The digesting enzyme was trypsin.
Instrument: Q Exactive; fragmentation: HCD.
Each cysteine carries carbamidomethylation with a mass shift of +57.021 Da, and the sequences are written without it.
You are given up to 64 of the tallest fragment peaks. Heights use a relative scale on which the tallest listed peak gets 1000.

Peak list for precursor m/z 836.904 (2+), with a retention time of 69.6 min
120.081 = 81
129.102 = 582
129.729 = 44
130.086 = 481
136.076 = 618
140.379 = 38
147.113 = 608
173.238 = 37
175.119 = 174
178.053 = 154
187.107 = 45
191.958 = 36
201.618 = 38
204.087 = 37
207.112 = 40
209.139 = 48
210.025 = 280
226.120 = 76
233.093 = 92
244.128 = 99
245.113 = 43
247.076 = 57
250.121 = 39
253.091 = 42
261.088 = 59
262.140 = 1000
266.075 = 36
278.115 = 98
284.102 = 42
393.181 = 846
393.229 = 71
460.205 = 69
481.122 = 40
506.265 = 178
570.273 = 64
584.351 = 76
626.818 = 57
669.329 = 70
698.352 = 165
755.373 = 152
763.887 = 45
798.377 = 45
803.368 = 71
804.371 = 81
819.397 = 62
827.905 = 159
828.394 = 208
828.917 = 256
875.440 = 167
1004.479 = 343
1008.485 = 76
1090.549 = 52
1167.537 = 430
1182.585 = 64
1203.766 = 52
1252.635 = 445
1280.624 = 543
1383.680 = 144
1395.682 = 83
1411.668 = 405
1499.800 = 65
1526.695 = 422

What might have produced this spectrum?
YNGGVLRDEYIMDK, 99%

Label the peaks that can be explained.
mz,ion
129.102,y1-H2O
130.086,y1-NH3
136.076,Y immonium
147.113,y1
244.128,y2-H2O
245.113,y2-NH3
247.076,internal-MD
250.121,a2
261.088,b2-NH3
262.140,y2
278.115,b2
393.181,y3
506.265,y4
669.329,y5
698.352,y12++
755.373,y13++
798.377,y6
827.905,p-H2O++
828.394,p-NH3++
875.440,b8
1004.479,b9
1167.537,b10
1182.585,y9
1252.635,a11
1280.624,b11
1383.680,a12
1395.682,y12
1411.668,b12
1526.695,b13

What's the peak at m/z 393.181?
The ion y3 accounts for m/z 393.181: the last 3 residues (MDK), charge 1+.

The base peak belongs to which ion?
The peak at m/z 262.140 is assigned to y2, which represents the last 2 residues (DK), charge 1+.

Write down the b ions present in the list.
b2, b8, b9, b10, b11, b12 and b13.